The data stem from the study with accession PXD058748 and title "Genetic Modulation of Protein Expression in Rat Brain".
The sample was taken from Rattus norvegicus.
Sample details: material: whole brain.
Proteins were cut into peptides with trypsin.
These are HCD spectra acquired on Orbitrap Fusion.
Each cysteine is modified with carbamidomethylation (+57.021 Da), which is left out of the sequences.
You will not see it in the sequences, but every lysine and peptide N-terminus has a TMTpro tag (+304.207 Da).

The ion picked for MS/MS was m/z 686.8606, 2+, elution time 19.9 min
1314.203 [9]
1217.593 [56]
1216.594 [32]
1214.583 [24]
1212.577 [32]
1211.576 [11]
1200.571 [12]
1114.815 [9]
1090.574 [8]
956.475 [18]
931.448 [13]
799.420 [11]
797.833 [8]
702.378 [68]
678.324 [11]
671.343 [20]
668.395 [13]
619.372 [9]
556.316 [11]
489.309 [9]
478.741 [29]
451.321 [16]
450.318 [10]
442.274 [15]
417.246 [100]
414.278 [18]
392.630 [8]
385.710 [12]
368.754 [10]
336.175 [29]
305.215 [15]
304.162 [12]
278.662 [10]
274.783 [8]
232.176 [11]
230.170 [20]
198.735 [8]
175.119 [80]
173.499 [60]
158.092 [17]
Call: HNDVADLER
Conf.: 99%
Elemental formula: C51[13C]7H94N16[15N]2O20
Mass error: -0.1 ppm
Neutral mass: 1371.707 Da
Stretches of unproven order: A5-D6
Peak identities:
y3 417.246
y1 175.119
y6 702.378
b6^2 478.741
b3 671.343
a1 414.278
b6 956.475
y1-17 158.092
intact tag 305.215
b1 442.274
y8 931.448
y2 304.162
b4^2 385.710
b2 556.316